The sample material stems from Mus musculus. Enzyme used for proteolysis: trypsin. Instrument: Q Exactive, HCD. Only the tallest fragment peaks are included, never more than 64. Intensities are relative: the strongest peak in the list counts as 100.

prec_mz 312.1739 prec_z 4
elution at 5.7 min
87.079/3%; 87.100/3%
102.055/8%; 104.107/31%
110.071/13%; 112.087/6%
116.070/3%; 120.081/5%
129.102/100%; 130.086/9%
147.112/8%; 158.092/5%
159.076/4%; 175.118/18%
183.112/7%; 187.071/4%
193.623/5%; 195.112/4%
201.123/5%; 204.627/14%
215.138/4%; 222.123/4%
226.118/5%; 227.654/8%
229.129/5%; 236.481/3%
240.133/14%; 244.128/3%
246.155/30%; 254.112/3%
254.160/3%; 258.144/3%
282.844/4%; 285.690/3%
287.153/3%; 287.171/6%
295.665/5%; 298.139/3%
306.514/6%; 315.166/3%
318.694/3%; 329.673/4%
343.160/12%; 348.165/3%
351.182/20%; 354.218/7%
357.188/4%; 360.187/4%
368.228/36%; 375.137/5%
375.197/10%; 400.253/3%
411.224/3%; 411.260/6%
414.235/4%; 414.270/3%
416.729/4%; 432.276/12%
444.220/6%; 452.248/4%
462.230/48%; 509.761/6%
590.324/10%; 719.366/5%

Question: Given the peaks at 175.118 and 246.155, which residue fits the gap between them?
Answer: The interval measures 71.037 and matches alanine (A), residue mass 71.037.

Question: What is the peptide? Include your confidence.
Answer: VKDALEKSEAR - firm, 99%

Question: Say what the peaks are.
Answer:
ion	m/z
E immonium	102.055
R-NH3 immonium	112.087
y1-NH3	158.092
y1	175.118
y2-NH3	229.129
y2	246.155
y5-NH3 2+	287.153
y5 2+	295.665
int(KDA)	315.166
y6-H2O 2+	351.182
y3-H2O	357.188
y6 2+	360.187
y3	375.197
b4	414.235
y7 2+	416.729
y4-H2O	444.220
y8 2+	452.248
y4	462.230
y9 2+	509.761
y5	590.324
y6	719.366

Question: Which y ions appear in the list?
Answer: y1, y2, y3, y4, y5, y6, y7, y8 and y9.

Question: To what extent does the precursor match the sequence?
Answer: Since the calculated m/z is 312.1754, the error works out to -4.8 ppm.